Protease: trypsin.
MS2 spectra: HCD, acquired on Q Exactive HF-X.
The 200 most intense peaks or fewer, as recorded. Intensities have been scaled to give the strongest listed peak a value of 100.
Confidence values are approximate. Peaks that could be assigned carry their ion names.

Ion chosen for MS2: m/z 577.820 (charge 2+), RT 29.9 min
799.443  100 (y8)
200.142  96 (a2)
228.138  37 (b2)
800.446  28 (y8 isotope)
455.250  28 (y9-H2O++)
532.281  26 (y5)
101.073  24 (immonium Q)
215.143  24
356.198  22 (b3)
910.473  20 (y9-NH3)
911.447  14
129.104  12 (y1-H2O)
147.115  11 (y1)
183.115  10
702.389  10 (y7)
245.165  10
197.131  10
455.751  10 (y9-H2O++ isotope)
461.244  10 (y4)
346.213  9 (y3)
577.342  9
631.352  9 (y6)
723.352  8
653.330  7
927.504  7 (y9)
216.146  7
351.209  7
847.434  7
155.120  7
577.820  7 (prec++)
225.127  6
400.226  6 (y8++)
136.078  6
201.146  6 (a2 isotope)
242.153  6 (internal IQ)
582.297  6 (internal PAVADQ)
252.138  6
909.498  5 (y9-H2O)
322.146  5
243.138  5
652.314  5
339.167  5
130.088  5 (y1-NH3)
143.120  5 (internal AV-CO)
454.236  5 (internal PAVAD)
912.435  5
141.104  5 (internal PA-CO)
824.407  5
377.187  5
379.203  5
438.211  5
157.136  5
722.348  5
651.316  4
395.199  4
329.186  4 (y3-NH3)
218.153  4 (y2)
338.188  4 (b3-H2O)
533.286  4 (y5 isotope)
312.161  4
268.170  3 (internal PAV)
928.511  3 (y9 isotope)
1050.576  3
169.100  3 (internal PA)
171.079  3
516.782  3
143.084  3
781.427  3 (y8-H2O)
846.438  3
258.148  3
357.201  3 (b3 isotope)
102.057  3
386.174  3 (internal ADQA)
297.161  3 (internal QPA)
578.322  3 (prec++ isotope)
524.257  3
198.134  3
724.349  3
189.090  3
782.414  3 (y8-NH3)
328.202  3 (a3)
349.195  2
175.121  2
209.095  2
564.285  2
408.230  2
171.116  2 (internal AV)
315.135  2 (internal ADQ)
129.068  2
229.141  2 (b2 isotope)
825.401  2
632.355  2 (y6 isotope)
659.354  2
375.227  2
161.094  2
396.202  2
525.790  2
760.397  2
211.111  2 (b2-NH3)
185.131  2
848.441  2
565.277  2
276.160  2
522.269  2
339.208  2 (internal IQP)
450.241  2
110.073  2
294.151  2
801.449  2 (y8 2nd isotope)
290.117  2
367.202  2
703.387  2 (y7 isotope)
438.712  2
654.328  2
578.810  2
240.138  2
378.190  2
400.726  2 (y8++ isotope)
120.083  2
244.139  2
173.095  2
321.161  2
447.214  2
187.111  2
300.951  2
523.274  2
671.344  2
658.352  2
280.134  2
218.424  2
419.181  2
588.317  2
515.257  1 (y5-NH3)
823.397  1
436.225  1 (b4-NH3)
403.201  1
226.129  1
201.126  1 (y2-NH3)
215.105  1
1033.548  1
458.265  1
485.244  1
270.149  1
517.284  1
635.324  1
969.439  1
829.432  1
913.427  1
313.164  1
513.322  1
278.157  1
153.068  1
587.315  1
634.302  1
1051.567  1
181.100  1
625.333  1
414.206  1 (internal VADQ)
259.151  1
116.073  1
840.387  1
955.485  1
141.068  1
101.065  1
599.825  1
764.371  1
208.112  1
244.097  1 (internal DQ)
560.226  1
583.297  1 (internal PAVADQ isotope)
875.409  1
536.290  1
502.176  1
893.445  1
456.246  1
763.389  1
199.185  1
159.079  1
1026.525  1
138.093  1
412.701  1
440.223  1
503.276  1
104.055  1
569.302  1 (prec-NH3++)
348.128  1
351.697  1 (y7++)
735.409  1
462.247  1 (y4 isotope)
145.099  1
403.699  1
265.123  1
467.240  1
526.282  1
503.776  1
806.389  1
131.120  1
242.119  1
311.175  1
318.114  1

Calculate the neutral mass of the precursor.
Take the m/z, subtract 1.00728, multiply what remains by 2, and you get 1153.625 Da.

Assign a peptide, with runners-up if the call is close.
NIQPAVADQAK (99%)
Likely interfering peptide: ELSTAEM(ox)VEK [z=2] - b2 243.14, y2 276.16, y3 375.23, y4 522.27, y5 651.32, y6 722.35, y7 823.40